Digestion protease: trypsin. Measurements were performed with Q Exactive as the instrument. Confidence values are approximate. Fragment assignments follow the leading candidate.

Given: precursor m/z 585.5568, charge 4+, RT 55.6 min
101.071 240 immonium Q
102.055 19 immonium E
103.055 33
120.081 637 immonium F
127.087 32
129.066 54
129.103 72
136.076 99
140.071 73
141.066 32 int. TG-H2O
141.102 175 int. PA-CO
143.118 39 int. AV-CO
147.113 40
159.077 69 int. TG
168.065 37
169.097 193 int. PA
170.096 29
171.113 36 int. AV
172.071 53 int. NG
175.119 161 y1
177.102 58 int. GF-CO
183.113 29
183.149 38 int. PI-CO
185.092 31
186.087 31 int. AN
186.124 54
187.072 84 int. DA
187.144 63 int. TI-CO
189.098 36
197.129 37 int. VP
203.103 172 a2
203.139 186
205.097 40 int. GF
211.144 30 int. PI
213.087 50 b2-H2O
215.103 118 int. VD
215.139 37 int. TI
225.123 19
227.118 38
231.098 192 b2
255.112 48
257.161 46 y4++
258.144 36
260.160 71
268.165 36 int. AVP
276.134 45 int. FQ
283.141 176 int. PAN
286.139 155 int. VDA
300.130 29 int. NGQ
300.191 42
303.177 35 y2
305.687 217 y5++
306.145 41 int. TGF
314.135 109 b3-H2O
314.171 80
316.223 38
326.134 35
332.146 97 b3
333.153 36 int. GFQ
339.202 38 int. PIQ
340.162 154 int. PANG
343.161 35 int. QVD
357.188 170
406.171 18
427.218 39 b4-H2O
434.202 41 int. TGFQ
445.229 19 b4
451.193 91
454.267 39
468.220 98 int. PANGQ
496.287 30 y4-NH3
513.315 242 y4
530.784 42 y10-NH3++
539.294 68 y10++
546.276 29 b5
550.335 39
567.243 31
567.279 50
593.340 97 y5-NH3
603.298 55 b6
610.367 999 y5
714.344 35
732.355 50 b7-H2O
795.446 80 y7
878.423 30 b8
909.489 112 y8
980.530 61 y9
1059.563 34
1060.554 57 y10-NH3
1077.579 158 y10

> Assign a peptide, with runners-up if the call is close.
{"TETITGFQVDAVPANGQPPIQR": "99%"}

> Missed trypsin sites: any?
No site was missed.

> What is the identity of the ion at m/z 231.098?
The ion at m/z 231.098 is b2, corresponding to the first 2 residues (TE), charge 1+.

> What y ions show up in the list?
y1, y2, y4, y5, y7, y8, y9 and y10.

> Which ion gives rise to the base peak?
The ion y5 gives the peak at m/z 610.367; it corresponds to the last 5 residues (PPIQR), charge 1+.